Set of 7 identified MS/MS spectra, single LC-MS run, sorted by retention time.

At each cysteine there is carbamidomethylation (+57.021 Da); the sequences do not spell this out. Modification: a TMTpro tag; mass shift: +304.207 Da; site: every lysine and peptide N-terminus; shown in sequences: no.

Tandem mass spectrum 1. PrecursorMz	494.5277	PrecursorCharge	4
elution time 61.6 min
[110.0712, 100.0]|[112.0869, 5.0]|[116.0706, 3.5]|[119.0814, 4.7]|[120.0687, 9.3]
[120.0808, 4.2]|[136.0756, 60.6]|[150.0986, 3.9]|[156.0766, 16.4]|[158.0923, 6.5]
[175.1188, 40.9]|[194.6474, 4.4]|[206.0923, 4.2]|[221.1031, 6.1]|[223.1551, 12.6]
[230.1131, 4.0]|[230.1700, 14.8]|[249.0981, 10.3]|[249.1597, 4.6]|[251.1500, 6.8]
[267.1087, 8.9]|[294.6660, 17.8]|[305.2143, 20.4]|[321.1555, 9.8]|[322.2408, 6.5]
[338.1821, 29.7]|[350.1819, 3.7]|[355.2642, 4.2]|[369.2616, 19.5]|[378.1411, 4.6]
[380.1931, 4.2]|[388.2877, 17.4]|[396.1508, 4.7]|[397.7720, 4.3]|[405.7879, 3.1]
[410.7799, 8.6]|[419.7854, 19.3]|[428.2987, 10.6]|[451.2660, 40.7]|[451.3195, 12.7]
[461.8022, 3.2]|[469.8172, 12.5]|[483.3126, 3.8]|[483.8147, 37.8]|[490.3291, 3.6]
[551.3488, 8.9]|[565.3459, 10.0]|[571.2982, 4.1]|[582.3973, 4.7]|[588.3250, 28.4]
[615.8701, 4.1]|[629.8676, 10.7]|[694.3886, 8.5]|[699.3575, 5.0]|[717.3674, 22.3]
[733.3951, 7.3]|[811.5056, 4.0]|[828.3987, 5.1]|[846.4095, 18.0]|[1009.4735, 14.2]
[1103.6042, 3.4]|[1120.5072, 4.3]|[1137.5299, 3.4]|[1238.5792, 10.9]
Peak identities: 110.0712 imm H, 112.0869 imm R-NH3, 136.0756 imm Y, 158.0923 y1-NH3, 175.1188 y1, 223.1551 internal HI-CO, 230.1131 internal TQ, 249.0981 internal EH-H2O, 251.1500 internal HI, 267.1087 internal EH, 294.6660 y4++, 305.2143 tag ion, 321.1555 y2-NH3, 338.1821 y2, 350.1819 y5-H2O++, 369.2616 b1++, 378.1411 internal EEH-H2O, 380.1931 internal EHI, 396.1508 internal EEH, 410.7799 b2-H2O++, 419.7854 b2++, 451.2660 y3, 483.8147 b3++, 565.3459 b4++, 571.2982 y4-NH3, 588.3250 y4, 629.8676 b5++, 694.3886 b6++, 699.3575 y5-H2O, 717.3674 y5, 828.3987 y6-H2O, 846.4095 y6, 1009.4735 y7, 1120.5072 y8-NH3, 1137.5299 y8, 1238.5792 y9
Call: KTQYEEHIYR - firm, 99%
Mods: only the fixed ones
Chemical formula: C77[13C]14H141N19[15N]4O25
Explained intensity: 77%

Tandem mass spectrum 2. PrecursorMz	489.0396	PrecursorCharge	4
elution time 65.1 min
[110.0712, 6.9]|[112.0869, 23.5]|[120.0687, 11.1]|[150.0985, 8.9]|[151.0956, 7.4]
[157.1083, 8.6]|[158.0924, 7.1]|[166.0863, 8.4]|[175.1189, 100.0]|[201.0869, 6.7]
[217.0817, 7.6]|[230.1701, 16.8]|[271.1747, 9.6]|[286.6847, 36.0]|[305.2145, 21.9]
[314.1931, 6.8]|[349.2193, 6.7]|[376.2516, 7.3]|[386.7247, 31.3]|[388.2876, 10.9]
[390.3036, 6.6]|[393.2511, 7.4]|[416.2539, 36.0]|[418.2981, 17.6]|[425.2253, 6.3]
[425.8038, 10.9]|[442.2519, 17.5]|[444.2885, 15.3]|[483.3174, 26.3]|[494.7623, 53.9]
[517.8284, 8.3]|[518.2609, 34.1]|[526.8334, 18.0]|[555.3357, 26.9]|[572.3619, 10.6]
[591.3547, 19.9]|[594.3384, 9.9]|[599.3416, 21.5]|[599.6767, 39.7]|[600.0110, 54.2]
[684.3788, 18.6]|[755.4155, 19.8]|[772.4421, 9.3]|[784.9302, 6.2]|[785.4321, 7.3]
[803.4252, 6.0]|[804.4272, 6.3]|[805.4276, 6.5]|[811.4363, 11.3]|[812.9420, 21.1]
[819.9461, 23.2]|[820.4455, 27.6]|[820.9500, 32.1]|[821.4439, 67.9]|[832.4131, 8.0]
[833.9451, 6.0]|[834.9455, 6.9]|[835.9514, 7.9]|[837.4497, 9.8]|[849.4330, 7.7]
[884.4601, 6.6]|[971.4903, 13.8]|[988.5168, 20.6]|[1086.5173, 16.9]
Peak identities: 112.0869 imm R-NH3, 157.1083 y1-H2O, 158.0924 y1-NH3, 175.1189 y1, 201.0869 internal EA, 217.0817 internal SE, 286.6847 y4++, 305.2145 tag ion, 314.1931 y2-NH3, 386.7247 y6++, 390.3036 a1, 418.2981 b1, 425.8038 b2++, 442.2519 y3-NH3, 483.3174 b3++, 494.7623 y8++, 517.8284 b4-H2O++, 526.8334 b4++, 555.3357 y4-NH3, 572.3619 y4, 591.3547 b5++, 684.3788 y5-NH3, 755.4155 y6-NH3, 772.4421 y6, 884.4601 y7-NH3, 971.4903 y8-NH3, 988.5168 y8, 1086.5173 y9-NH3
Call: LKDSEAELQRR - firm, 99%
Mods: only the fixed ones
Chemical formula: C71[13C]14H147N21[15N]4O26
Explained intensity: 50%

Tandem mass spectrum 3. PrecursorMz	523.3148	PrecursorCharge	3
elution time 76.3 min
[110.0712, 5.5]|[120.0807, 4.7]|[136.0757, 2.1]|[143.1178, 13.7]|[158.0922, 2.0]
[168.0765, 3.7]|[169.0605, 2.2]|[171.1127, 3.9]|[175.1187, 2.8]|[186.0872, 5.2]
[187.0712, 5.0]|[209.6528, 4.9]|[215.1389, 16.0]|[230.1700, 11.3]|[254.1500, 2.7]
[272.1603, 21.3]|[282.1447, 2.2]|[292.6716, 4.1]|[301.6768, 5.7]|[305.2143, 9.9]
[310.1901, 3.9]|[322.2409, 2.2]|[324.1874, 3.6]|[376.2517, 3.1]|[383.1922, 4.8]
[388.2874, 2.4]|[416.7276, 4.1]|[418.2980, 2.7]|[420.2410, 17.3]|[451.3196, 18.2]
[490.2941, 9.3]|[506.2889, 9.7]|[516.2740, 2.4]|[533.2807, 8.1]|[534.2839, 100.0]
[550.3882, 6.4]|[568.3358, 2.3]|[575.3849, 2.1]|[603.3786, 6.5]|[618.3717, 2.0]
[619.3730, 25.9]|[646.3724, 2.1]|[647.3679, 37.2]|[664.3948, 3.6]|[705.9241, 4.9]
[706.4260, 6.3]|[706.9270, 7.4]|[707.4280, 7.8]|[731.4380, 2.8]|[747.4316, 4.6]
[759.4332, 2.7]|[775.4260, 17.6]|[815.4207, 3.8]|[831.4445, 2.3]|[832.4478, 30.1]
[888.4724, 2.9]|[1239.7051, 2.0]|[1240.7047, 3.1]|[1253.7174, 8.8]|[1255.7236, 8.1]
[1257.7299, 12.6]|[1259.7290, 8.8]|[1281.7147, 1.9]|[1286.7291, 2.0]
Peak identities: 305.2143 tag ion, 376.2517 b1, 451.3196 y1, 490.2941 b2, 550.3882 y2, 575.3849 a3, 603.3786 b3, 731.4380 b5
Call: ANIAGATDVK - good, 90%
Mods: only the fixed ones
Chemical formula: C56[13C]14H120N14[15N]4O21
Explained intensity: 11%

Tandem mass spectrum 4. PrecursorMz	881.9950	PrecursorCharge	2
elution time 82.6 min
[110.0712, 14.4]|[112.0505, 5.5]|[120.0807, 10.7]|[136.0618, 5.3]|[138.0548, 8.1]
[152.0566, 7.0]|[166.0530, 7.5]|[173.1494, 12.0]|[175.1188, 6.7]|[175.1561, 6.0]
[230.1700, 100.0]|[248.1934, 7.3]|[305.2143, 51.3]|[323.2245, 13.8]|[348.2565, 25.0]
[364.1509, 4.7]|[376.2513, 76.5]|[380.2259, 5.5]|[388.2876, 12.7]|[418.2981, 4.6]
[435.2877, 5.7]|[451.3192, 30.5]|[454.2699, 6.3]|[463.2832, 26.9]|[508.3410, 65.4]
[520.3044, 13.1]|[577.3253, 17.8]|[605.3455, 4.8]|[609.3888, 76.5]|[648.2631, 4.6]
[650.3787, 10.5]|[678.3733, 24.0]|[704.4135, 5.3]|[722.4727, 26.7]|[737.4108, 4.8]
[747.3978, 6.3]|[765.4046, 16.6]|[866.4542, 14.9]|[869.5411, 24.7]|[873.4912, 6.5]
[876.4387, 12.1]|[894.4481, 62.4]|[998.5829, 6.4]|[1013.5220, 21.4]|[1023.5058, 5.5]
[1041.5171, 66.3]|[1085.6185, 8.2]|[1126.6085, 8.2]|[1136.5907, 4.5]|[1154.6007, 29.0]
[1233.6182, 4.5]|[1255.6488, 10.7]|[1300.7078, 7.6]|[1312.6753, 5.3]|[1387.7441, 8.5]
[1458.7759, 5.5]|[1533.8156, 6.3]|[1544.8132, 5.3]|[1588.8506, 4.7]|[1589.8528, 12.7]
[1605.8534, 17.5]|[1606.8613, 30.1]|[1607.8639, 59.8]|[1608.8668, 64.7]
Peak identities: 120.0807 imm F, 305.2143 tag ion, 348.2565 a1, 364.1509 internal SEF, 376.2513 b1, 435.2877 a2, 451.3192 y1, 463.2832 b2, 508.3410 y2, 520.3044 b3, 577.3253 b4, 609.3888 y3, 650.3787 a5, 678.3733 b5, 722.4727 y4, 737.4108 a6, 747.3978 b6-H2O, 765.4046 b6, 866.4542 a7, 869.5411 y5, 876.4387 b7-H2O, 894.4481 b7, 998.5829 y6, 1013.5220 a8, 1023.5058 b8-H2O, 1041.5171 b8, 1085.6185 y7, 1126.6085 a9, 1136.5907 b9-H2O, 1154.6007 b9, 1255.6488 b10, 1300.7078 y10, 1312.6753 b11, 1387.7441 y11
Call: ASGGTSEFITGK - firm, 99%
Mods: only the fixed ones
Chemical formula: C65[13C]14H129N15[15N]4O25
Explained intensity: 63%

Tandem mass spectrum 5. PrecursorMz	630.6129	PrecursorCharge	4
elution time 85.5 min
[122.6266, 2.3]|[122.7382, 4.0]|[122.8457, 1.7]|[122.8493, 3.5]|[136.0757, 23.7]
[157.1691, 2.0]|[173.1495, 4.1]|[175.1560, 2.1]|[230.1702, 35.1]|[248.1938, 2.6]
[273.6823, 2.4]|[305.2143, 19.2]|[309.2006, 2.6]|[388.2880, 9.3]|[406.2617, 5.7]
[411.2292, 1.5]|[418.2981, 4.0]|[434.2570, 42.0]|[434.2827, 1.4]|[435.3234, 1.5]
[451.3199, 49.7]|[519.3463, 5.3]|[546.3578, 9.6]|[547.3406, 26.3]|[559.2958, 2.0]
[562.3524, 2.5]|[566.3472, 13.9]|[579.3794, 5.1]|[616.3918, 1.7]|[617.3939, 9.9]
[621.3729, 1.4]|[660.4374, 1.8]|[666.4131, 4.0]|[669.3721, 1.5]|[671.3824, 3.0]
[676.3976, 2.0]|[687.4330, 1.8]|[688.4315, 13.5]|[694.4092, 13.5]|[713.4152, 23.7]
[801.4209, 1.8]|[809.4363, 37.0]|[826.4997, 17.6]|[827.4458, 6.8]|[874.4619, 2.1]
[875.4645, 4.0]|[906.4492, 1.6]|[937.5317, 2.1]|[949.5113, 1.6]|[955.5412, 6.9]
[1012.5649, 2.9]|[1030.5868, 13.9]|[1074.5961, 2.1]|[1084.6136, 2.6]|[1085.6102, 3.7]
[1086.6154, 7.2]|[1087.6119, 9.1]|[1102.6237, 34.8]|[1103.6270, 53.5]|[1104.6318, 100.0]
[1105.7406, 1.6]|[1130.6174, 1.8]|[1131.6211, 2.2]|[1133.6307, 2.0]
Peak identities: 136.0757 imm Y, 305.2143 tag ion, 418.2981 b1, 451.3199 y1, 546.3578 b2, 562.3524 y2-NH3, 579.3794 y2, 617.3939 b3, 660.4374 a4, 688.4315 b4
Call: LQAAYAGDKADDIQK - good, 90%
Mods: only the fixed ones
Chemical formula: C93[13C]21H186N22[15N]6O34
Explained intensity: 20%

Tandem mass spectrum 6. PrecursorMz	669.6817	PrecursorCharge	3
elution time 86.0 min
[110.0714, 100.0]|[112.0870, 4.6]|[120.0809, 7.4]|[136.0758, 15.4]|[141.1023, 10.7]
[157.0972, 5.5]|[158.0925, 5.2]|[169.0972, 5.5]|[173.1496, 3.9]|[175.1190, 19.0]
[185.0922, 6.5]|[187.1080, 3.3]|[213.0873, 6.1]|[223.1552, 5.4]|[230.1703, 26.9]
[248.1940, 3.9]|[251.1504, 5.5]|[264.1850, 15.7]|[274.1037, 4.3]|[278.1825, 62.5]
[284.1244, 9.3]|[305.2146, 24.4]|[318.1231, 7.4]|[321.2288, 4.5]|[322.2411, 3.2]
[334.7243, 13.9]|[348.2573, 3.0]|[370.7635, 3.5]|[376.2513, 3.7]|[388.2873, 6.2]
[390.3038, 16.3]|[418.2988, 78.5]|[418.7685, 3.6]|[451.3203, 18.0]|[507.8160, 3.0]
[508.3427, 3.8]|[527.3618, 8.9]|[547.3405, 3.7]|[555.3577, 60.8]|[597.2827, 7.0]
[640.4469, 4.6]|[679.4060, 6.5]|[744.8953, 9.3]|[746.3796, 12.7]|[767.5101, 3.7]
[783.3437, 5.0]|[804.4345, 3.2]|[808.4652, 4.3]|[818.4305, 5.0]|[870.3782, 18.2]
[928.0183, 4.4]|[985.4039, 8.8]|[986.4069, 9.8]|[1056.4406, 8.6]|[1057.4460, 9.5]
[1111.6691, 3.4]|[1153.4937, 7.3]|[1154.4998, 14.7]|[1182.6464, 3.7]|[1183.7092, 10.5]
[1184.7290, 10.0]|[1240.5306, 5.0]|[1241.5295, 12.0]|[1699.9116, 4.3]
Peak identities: 110.0714 imm H, 112.0870 imm R-NH3, 136.0758 imm Y, 141.1023 internal PA-CO, 157.0972 internal SP-CO, 158.0925 y1-NH3, 169.0972 internal PA, 175.1190 y1, 185.0922 internal SP, 187.1080 internal VS, 223.1552 internal HL-CO, 251.1504 internal HL, 274.1037 internal ADS, 278.1825 b2++, 284.1244 internal PAD, 305.2146 tag ion, 318.1231 y2-NH3, 334.7243 b3++, 390.3038 a1, 418.2988 b1, 418.7685 b5-H2O++, 527.3618 a2, 555.3577 b2, 597.2827 y4, 640.4469 a3, 767.5101 b4, 783.3437 y6, 870.3782 y7, 985.4039 y8, 986.4069 y8 isotope, 1056.4406 y9, 1057.4460 y9 isotope, 1153.4937 y10, 1240.5306 y11
Call: LHLVSPADSGEYVCR - firm, 99%
Mods: only the fixed ones
Chemical formula: C81[13C]7H140N22[15N]2O27S
Explained intensity: 72%

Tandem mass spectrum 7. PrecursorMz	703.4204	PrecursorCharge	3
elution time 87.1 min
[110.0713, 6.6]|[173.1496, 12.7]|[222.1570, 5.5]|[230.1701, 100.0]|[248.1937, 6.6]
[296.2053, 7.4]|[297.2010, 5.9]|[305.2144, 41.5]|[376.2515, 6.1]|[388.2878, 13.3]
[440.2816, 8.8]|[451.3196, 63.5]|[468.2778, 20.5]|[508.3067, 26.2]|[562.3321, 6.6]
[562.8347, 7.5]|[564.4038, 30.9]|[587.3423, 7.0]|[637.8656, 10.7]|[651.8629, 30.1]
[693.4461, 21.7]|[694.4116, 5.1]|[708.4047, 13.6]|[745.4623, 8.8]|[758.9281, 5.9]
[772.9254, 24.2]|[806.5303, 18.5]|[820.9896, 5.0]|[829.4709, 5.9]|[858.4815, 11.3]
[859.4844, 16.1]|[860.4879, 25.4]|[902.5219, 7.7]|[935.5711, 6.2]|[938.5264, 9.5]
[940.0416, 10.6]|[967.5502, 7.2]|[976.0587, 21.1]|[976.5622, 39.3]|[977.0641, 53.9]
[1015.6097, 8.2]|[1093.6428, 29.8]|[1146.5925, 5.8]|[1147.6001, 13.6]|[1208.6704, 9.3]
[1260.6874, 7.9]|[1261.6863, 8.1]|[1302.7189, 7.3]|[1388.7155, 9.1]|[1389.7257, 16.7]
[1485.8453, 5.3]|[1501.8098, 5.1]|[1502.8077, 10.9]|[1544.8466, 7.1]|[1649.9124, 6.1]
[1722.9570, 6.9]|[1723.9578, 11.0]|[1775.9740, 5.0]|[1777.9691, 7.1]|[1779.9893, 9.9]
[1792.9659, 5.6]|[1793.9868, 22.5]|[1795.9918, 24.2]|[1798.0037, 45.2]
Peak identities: 305.2144 tag ion, 440.2816 a1, 451.3196 y1, 468.2778 b1, 508.3067 b3++, 564.4038 y2, 587.3423 b5++, 651.8629 b6++, 693.4461 y3, 708.4047 b7++, 772.9254 b8++, 806.5303 y4, 820.9896 y9++, 829.4709 b9++, 935.5711 y5, 1015.6097 b3, 1093.6428 y7, 1208.6704 y8, 1302.7189 b6, 1544.8466 b8
Call: YKDGTELELK - firm, 99%
Mods: only the fixed ones
Chemical formula: C77[13C]21H161N15[15N]6O28
Explained intensity: 38%

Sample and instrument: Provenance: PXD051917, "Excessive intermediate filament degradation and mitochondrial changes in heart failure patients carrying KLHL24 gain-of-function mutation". The sample analysed here came from Homo sapiens. The proteins had been digested by trypsin. Mass spectrometer: Orbitrap Exploris 480. Fragmentation method: HCD.